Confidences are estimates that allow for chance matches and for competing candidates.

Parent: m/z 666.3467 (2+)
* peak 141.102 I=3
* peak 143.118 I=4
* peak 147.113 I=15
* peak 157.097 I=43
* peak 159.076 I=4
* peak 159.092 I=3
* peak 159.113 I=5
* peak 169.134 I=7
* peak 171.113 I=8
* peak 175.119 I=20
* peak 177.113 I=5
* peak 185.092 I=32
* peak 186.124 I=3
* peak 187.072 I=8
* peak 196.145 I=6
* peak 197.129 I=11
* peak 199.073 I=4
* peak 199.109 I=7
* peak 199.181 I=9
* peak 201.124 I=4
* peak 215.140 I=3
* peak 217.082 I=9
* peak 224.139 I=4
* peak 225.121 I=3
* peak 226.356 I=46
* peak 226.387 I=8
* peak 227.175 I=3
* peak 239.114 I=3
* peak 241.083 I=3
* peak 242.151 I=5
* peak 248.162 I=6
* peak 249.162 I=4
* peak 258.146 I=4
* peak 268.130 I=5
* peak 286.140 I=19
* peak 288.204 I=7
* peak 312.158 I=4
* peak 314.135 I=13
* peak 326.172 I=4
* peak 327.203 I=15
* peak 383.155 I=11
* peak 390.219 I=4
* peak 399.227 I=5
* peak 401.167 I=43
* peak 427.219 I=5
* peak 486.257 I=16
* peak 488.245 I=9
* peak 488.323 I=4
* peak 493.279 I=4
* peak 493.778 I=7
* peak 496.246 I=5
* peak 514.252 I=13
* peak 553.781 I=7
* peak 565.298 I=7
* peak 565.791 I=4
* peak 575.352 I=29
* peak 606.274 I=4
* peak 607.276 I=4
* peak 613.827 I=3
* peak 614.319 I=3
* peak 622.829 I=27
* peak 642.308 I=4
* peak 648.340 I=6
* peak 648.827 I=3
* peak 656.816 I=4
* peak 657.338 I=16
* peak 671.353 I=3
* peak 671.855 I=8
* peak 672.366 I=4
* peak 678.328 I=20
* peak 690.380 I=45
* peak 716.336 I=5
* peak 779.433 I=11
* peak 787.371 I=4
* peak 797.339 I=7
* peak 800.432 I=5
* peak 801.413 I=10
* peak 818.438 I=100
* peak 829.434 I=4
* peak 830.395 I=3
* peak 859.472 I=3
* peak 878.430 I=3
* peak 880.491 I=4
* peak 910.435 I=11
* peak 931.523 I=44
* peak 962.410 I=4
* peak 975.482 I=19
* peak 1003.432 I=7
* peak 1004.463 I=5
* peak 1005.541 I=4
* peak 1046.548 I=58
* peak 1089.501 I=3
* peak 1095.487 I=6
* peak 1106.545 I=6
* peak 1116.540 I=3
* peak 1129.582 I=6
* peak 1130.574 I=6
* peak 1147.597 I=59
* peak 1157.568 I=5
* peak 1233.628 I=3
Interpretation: SPTDIQDSSIIR
How sure: almost certain, 99%
Modified residues: none | Chemical formula: C55H94N16O22 | Theoretical neutral mass: 1330.6729 Da | Precursor mass error: +4.5 ppm | Explained intensity: 65% | Cleavages seen: 10 of 11 | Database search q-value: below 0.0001 | Order taken from the database: S9-I10
Fragment matches:
y7	818.438
y10	1147.597
y9	1046.548
y6	690.380
y8	931.523
b4	401.167
a2	157.097
b2	185.092
y5	575.352
y11^2	622.829
y1	175.119
b3	286.140
a5	486.257
precursor-H2O^2	657.338
internal PTD	314.135
b5	514.252
b4-H2O	383.155
y7-NH3	801.413
internal TD	217.082
internal II-CO	199.181
internal PT-CO	171.113
internal PT	199.109
y10-H2O^2	565.298
y2	288.204
y10-NH3	1130.574
y10-H2O	1129.582
b3-H2O	268.130
y7-H2O	800.432
internal PTDI	427.219
b5-H2O	496.246
internal IQ	242.151
b11	1157.568
y4	488.323
y6-H2O	672.366
a3	258.146
b6	642.308
y10-NH3^2	565.791
internal SI	201.124
internal TD-H2O	199.073
y11-NH3^2	614.319
internal II	227.175
y11-H2O^2	613.827

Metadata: The sample under study is from Homo sapiens. Experimental condition: strain: MCF7; material: cells; extract: pan-14-3-3 immunoprecipitation. Peptides were generated by digestion with trypsin. Spectra from Orbitrap Exploris 480, fragmentation method HCD.